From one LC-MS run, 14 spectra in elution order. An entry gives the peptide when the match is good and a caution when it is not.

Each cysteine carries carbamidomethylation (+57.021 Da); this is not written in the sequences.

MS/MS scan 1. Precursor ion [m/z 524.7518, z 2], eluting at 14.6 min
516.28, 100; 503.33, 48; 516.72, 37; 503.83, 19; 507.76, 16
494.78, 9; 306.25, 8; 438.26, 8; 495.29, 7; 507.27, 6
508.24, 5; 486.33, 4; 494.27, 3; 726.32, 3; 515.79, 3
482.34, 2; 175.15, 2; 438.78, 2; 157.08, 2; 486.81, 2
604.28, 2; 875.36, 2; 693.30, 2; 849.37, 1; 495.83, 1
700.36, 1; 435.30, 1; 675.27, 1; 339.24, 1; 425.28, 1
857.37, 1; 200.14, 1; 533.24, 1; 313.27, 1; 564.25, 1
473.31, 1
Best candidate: (carb)-RREEEMR (leaning)
Fragment annotation:
y1 175.15
y2 306.25
prec-H2O++ 515.79
prec-NH3++ 516.72
b5-NH3 726.32

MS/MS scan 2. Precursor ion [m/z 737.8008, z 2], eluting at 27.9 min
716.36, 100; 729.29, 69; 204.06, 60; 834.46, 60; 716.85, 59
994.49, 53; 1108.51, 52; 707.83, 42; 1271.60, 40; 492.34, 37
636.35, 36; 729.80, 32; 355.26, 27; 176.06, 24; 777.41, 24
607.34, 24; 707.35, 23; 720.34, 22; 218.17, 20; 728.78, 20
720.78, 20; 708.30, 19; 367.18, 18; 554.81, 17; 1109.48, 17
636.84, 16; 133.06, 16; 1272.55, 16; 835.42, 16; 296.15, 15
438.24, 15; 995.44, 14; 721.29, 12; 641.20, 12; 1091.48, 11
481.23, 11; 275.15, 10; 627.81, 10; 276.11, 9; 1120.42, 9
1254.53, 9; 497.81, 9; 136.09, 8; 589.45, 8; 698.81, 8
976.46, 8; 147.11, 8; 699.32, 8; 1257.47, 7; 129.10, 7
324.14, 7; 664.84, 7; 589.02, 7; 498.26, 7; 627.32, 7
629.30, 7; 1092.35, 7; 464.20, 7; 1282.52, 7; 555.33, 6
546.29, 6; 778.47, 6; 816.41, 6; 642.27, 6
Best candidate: (carb)-CYNCGGLDHHAK (fairly confident)
Fragment annotation:
y1-H2O 129.10
imm(Y) 136.09
y1 147.11
a1 176.06
b1 204.06
y2 218.17
y3 355.26
b2 367.18
b3-NH3 464.20
b3 481.23
y4 492.34
y9++ 497.81
y10++ 554.81
y5-H2O 589.45
y5 607.34
y11-H2O++ 627.32
b10++ 629.30
y11++ 636.35
b4 641.20
b4 iso1 642.27
b11++ 664.84
y6 720.34
prec-H2O++ 729.29
y7 777.41
y7 iso1 778.47
y8-H2O 816.41
y8 834.46
y8 iso1 835.42
y9-H2O 976.46
y9 994.49
y9 iso1 995.44
y10-NH3 1091.48
y10-NH3 iso1 1092.35
y10 1108.51
y10 iso1 1109.48
b9 1120.42
y11-NH3 1254.53
b10 1257.47
y11 1271.60
y11 iso1 1272.55

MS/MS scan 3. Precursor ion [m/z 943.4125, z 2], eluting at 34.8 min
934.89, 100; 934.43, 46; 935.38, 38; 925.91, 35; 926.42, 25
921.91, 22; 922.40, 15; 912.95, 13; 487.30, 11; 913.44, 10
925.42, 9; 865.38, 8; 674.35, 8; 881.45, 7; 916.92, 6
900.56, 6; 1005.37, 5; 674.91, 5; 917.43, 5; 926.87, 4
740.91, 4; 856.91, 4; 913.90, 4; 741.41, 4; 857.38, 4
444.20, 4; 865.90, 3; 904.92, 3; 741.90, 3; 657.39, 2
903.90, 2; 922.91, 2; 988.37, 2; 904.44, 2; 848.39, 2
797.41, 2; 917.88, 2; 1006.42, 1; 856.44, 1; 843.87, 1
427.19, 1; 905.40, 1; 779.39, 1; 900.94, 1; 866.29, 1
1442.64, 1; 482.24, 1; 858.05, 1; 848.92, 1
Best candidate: (carb)-ERDQGGFGDRNEYGSR (doubtful)
Fragment annotation:
b3 444.20
y4 482.24
y15++ 857.38
y7 881.45
prec-H2O++ 934.89
b9 1005.37
b9 iso1 1006.42

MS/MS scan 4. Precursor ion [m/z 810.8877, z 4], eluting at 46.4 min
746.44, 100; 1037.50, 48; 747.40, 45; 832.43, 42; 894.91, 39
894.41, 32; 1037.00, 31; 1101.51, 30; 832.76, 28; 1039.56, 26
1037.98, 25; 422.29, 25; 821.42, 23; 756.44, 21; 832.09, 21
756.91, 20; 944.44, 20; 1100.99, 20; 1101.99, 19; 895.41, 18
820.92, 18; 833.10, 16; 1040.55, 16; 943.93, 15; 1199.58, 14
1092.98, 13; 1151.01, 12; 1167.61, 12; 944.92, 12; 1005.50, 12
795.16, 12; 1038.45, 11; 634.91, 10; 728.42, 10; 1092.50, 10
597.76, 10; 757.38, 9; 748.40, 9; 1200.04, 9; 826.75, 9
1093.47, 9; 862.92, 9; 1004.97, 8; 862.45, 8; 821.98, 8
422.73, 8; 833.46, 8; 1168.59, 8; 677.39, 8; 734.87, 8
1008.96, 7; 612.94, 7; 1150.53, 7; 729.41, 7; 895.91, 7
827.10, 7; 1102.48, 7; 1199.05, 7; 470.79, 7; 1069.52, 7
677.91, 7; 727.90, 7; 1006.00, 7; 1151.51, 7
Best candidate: RPQYSNPPVQGEVM(ox)EGADNQGAGEQGRPVR picked at isotope +1 (tentative)
Fragment annotation:
b7++ 422.29
b8++ 470.79
b11++ 612.94
y12++ 634.91
b12++ 677.39
y14++ 727.90
b6 746.44
b6 iso1 747.40
y15++ 756.44
y16++ 820.92
y24+++ 832.43
y17++ 894.91
y18++ 944.44
y20++ 1037.00
b9 1039.56
b9 iso1 1040.55
y21++ 1100.99
y22++ 1151.01
b10 1167.61
b10 iso1 1168.59
y23++ 1199.05
b23++ 1200.04

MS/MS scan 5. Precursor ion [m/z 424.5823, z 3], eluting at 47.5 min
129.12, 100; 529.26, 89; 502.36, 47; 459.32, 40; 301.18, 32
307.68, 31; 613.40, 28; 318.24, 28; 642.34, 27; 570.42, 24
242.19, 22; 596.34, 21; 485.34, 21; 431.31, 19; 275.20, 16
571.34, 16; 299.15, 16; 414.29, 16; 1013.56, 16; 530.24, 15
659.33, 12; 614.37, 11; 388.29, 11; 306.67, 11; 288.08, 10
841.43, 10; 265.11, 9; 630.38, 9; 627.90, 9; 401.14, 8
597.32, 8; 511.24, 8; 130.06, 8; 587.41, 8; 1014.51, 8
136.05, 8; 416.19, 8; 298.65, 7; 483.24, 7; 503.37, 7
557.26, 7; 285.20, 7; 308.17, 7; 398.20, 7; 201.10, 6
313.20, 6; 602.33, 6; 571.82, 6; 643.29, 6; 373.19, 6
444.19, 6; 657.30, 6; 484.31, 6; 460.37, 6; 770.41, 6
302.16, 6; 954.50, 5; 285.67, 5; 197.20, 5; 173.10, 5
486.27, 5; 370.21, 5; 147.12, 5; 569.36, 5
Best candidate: no peptide assigned

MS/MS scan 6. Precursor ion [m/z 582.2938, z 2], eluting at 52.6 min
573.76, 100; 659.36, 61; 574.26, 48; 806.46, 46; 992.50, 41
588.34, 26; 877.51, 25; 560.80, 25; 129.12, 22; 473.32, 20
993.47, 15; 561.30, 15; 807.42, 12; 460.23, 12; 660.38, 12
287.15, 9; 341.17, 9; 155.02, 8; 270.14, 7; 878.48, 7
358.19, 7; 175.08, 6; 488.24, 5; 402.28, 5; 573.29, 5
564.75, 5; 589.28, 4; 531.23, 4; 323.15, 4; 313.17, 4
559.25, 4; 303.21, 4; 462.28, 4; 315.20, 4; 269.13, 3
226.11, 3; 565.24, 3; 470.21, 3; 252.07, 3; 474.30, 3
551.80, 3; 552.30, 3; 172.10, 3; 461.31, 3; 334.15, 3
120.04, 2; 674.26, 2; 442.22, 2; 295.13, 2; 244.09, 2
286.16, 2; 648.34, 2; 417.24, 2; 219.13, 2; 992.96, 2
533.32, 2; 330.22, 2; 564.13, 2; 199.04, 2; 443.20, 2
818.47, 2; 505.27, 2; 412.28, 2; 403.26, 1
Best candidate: (carb)-KDAFADAVQR (fairly confident)
Fragment annotation:
imm(F) 120.04
b1 172.10
y1 175.08
b2-H2O 269.13
b2-NH3 270.14
b2 287.15
y2 303.21
a3 330.22
b3-NH3 341.17
b3 358.19
y3 402.28
y3 iso1 403.26
y4 473.32
y4 iso1 474.30
b4-NH3 488.24
b4 505.27
b5-NH3 559.25
prec-H2O++ 573.76
prec-NH3++ 574.26
y5 588.34
y5 iso1 589.28
y6 659.36
y6 iso1 660.38
b6-NH3 674.26
y7 806.46
y7 iso1 807.42
y8 877.51
y8 iso1 878.48
y9 992.50

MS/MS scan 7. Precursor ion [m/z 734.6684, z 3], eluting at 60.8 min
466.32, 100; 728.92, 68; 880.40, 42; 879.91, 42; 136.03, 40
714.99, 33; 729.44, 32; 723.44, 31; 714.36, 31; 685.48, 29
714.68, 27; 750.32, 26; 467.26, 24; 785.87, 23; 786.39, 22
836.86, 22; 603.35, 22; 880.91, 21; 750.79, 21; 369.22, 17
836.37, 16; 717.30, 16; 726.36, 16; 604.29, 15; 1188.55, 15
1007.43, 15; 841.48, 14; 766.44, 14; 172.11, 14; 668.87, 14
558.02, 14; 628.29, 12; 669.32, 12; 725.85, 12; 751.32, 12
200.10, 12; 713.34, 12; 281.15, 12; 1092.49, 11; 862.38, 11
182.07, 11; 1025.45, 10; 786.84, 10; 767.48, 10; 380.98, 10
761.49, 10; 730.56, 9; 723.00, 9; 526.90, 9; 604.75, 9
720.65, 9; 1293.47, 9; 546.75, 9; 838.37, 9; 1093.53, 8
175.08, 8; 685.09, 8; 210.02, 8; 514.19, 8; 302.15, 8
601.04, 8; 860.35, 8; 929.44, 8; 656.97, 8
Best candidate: Q(deam)ASRSTAYEDYYYHPPPR (fairly confident)
Fragment annotation:
imm(Y) 136.03
y1 175.08
y5++ 302.15
y3 369.22
y4 466.32
y4 iso1 467.26
b5-NH3 514.19
b10-H2O++ or y8++ 546.75
y5 603.35
y9++ 604.75
b11-H2O++ 628.29
y10++ 668.87
prec-H2O+++ 728.92
y11++ 750.32
y6 766.44
y12++ 785.87
y13++ 836.86
a8 838.37
y14++ 879.91
y7 929.44
y8 1092.49
y8 iso1 1093.53

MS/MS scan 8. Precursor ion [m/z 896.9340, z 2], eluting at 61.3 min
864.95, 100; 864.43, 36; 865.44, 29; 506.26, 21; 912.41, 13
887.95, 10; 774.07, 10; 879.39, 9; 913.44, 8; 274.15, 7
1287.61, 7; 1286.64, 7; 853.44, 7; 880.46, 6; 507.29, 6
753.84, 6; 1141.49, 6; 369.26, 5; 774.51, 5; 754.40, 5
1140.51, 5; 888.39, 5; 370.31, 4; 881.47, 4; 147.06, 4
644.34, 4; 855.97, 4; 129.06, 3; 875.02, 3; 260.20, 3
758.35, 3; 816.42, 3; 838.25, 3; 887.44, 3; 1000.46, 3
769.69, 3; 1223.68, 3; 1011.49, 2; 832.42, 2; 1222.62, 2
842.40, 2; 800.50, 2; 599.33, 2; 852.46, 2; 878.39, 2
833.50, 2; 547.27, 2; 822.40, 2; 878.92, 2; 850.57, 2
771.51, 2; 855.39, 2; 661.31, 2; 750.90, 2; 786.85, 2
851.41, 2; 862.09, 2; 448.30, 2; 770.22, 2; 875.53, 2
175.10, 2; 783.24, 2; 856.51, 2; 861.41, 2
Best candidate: unknown

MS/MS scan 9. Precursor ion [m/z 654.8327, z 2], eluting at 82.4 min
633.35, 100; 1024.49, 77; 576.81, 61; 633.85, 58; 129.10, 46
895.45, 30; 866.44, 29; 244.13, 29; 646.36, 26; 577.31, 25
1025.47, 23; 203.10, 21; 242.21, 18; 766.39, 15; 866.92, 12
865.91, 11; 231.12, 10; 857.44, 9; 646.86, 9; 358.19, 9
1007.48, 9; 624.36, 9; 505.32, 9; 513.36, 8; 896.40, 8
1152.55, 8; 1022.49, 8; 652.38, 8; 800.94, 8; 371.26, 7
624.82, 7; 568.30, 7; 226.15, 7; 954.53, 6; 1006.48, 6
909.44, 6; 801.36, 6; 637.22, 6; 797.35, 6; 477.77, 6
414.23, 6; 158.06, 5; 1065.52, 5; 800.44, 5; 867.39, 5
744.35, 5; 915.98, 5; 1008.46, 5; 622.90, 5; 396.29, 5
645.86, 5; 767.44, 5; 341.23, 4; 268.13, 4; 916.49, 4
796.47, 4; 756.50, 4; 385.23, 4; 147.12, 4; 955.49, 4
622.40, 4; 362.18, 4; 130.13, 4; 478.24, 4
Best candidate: (carb)-LKEENFFNPK (fairly confident)
Fragment annotation:
a1 129.10
y1 147.12
y2-H2O 226.15
y2 244.13
b2-NH3 268.13
y3-NH3 341.23
y3 358.19
b3-H2O 396.29
b3 414.23
y4 505.32
y9++ 576.81
prec-H2O++ 645.86
y5 652.38
y6 766.39
y6 iso1 767.44
y7 895.45
y7 iso1 896.40
y8-H2O 1006.48
y8-NH3 1007.48
y8-NH3 iso1 1008.46
y8 1024.49
y8 iso1 1025.47
b8 1065.52
y9 1152.55

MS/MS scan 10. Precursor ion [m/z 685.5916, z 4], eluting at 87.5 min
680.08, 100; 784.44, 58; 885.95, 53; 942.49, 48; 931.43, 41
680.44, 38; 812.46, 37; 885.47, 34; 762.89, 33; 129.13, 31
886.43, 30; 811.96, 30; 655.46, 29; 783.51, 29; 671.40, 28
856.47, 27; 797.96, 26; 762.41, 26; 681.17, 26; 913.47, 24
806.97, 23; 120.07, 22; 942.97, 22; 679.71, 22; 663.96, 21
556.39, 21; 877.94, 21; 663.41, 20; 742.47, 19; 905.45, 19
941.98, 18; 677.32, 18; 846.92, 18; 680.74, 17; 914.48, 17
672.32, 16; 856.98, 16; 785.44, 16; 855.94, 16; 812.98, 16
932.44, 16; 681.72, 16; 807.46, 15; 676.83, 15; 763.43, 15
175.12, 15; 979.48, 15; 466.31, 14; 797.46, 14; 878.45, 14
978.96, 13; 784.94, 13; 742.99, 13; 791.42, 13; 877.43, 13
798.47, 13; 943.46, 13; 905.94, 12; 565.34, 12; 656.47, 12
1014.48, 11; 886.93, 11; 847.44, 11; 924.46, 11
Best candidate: KENALVQMADANQAQLAMN(deam)HLSGQR (tentative) or KENALVQMADANQAQLAMNHLSGQ(deam)R (tentative)
The doubt is over which residue is modified.
Fragment annotation (top candidate):
y1 175.12
b5 556.39
b6 655.46
b6 iso1 656.47
y12++ 663.96
b14++ 742.99
b7 783.51
y14++ 784.94
b15-H2O++ 797.96
b15++ 806.97
y7 812.46
y16++ 877.94
y17++ 913.47
y8 943.46
y18++ 978.96
y9 1014.48

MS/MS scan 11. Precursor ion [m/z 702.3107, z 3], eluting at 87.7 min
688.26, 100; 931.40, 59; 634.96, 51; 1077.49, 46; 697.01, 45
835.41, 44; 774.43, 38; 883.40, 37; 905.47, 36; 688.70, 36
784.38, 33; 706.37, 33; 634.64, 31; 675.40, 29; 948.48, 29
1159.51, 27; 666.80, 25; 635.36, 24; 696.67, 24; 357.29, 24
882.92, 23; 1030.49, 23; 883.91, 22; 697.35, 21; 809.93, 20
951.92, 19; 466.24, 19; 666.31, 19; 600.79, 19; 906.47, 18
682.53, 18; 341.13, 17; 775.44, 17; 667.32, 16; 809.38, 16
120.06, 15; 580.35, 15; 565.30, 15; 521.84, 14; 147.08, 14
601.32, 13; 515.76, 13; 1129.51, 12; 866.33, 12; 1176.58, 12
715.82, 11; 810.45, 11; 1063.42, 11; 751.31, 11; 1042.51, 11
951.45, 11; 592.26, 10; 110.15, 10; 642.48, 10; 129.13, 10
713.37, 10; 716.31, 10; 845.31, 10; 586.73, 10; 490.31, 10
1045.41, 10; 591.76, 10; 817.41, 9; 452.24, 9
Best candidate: (carb)-CHFCQSISHMVASCPLK (leaning)
Fragment annotation:
imm(H) 110.15
imm(F) 120.06
y1-H2O 129.13
y1 147.08
b2 341.13
y3 357.29
y9++ 521.84
y10++ 565.30
b9-H2O++ 591.76
b9++ 600.79
y16+++ 634.96
b10++ 666.31
y6 675.40
prec-H2O+++ 696.67
b11++ 715.82
b12++ 751.31
y7 774.43
y7 iso1 775.44
y14++ 809.38
b6-H2O 845.31
y15++ 883.40
y8 905.47
y8 iso1 906.47
y16++ 951.92
y9 1042.51
b8-H2O 1045.41
b8 1063.42
y10 1129.51

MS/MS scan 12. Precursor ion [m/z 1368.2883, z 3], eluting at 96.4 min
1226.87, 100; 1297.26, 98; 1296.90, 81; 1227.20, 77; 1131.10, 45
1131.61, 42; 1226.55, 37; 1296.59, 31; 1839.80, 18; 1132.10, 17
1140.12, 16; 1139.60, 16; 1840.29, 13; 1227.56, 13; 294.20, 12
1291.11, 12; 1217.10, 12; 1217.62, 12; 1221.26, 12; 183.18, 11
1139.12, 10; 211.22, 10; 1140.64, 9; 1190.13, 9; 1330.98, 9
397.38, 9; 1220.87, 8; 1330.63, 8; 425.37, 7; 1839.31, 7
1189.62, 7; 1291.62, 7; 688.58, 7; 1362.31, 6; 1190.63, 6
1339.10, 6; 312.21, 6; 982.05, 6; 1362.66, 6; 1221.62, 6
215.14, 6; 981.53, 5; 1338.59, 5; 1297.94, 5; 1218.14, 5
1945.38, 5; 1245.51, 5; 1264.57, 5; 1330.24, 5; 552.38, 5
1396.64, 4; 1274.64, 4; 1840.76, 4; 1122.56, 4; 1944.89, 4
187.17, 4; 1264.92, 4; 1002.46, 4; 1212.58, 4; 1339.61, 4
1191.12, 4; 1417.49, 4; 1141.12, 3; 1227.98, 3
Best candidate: LTPLPEDNSMNVDQ(deam)DGDPSDRMEVQEQEEDISSLIR (doubtful) or LTPLPEDNSMNVDQDGDPSDRMEVQEQEEDISSLIR picked at isotope +1 (doubtful) or LTPLPEDNSMNVDQDGDPSDRMEVQEQ(deam)EEDISSLIR (doubtful) or LTPLPEDNSMNVDQDGDPSDRMEVQ(deam)EQEEDISSLIR (doubtful)
Fragment annotation (top candidate):
a2 187.17
b2 215.14
b3-H2O 294.20
b3 312.21
b4 425.37
y6 688.58
y16++ 981.53
y26+++ 1002.46
y19++ 1131.10
y10 1189.62
b11 1212.58
y21++ 1217.10
y32-H2O+++ 1220.87
y32+++ 1226.87
y33+++ 1264.57
y22++ 1274.64
y34-H2O+++ 1291.11
y34+++ 1297.26
y23-H2O++ 1330.24
y35+++ or y23-NH3++ 1330.98
y23++ 1339.10
prec-H2O+++ 1362.31
y24++ 1396.64
y32++ 1839.80

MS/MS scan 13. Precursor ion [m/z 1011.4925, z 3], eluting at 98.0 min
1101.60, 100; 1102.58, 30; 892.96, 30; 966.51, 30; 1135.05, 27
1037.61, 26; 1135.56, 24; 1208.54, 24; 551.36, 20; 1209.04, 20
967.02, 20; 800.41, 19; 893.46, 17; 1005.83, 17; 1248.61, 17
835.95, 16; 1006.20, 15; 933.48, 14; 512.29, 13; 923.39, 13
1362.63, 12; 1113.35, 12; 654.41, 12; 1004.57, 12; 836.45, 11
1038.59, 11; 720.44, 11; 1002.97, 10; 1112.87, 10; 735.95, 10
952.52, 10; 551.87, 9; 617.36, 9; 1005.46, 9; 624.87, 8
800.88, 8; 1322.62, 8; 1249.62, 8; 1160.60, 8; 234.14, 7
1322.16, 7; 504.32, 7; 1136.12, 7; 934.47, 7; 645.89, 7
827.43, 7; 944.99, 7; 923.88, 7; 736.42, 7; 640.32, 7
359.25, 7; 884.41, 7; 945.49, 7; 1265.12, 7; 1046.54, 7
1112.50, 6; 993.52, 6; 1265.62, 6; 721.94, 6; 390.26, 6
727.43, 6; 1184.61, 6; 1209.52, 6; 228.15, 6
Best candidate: (carb)-GHNCPKPVLNFYEANFPANVM(ox)DVIAR (leaning)
Fragment annotation:
y2-H2O 228.15
y3 359.25
b4 512.29
y10++ 551.36
y11++ 624.87
b11++ 654.41
y6 720.44
b12++ 735.95
b13++ 800.41
b14++ 835.95
b15++ 892.96
y8 or b8 933.48
b16++ 966.51
y9 1004.57
y9 iso1 1005.46
prec-H2O+++ 1005.83
b9 1046.54
y10 1101.60
y10 iso1 1102.58
b10 1160.60
y11 1248.61
y11 iso1 1249.62
y12 1362.63

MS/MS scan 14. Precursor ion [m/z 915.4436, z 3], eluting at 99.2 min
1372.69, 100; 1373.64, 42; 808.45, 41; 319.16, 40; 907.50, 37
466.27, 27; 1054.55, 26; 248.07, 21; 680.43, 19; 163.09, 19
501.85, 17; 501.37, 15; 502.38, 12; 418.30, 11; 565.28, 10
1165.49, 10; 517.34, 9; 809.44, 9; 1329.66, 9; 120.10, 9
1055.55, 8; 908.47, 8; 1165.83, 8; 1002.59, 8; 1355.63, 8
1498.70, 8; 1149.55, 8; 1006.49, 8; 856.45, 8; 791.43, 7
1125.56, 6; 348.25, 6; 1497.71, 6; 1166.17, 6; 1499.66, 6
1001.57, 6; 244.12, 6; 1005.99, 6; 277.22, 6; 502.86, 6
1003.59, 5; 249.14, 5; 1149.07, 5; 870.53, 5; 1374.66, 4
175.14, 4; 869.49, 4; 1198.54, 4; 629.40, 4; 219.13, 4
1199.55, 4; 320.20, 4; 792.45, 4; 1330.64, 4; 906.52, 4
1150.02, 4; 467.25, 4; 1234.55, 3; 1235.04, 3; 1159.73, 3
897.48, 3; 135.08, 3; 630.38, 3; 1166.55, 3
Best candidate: unknown

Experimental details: Sample organism: Homo sapiens. The protein sample was treated with trypsin for digestion. Which instrument and fragmentation? Orbitrap Fusion Lumos and HCD. The fragment scans are low resolution (about ±0.5 m/z).